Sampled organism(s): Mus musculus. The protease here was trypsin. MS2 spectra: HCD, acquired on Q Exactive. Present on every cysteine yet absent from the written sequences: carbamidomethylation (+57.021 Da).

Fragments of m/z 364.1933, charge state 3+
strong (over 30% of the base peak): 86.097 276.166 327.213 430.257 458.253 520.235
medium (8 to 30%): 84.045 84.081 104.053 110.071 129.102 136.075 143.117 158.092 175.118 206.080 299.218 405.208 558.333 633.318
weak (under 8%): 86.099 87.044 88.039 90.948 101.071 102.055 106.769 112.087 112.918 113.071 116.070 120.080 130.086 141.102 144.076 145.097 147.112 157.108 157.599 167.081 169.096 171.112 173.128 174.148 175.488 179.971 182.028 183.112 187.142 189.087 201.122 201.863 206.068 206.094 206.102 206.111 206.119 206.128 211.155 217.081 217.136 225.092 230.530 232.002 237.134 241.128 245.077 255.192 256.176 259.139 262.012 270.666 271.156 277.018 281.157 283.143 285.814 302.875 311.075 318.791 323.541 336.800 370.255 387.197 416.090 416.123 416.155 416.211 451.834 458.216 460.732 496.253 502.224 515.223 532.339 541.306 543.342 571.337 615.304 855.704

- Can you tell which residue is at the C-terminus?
  Arginine (R).

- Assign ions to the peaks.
  y1 at 175.118, y2 at 276.166, y3 at 405.208, y4 at 520.235, y5 at 633.318, b2 at 256.176, b3 at 327.213, b4 at 458.253, b5 at 571.337, y1-H2O at 157.108, y1-NH3 at 158.092, y2-NH3 at 259.139, y3-H2O at 387.197, y4-H2O at 502.224, y5-H2O at 615.304, b2-NH3 2+ at 120.080, a3 at 299.218, a4 at 430.257, a5 at 543.342, internal VA-CO at 143.117, internal VA at 171.112, internal DE-CO at 217.081, internal DE at 245.077, imm. E-H2O at 84.045, imm. L/I at 86.097, imm. D at 88.039, imm. E at 102.055, imm. M at 104.053, imm. R-NH3 at 112.087

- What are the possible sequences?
  RVAMIDETR
Confidence in the match: 99%
Other contenders: none close

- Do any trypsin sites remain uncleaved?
  1, on the C-terminal side of R1.

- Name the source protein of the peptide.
  MICOS complex subunit Mic60 (Immt, Q8CAQ8), residues 643 to 651.

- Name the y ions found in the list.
  y1, y2, y3, y4 and y5.